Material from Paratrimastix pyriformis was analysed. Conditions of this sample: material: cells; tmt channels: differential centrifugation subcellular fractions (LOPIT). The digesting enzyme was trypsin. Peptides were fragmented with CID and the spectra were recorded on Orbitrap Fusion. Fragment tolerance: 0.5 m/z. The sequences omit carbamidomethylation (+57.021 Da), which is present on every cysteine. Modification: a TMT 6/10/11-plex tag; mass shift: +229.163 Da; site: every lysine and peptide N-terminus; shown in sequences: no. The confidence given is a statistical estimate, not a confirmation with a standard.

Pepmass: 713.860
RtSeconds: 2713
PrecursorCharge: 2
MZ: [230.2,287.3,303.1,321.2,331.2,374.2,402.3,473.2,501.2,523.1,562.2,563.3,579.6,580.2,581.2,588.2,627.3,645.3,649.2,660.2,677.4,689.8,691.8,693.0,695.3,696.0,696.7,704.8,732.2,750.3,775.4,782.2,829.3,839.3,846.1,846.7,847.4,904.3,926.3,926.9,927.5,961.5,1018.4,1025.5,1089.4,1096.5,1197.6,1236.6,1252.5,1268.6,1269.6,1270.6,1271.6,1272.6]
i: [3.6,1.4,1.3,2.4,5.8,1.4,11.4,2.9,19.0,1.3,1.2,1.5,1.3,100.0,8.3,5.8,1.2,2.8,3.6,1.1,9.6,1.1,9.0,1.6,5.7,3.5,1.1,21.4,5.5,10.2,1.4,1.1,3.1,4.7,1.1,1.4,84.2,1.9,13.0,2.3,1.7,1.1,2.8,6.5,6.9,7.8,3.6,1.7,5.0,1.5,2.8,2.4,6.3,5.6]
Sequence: TAVSGSN[+0.9840]GGGAYR
ID confidence: 0.99
Monoisotopic mass: 1425.7051 Da
Explained intensity: 78%
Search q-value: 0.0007
Precursor neutral mass: 1425.705 Da
Interpreted peaks: {"y2-17": 321.2, "b1": 331.2, "b2": 402.3, "a3": 473.2, "b3": 501.2, "y6": 580.2, "y6 M+1": 581.2, "b4": 588.2, "b5": 645.3, "y7": 695.3, "precursor-18^2+": 704.8, "b6": 732.2, "b7-18": 829.3, "y9": 839.3, "b7": 847.4, "y10": 926.3, "b9": 961.5, "b10": 1018.4, "y11": 1025.5, "b11": 1089.4, "y12": 1096.5, "b12": 1252.5}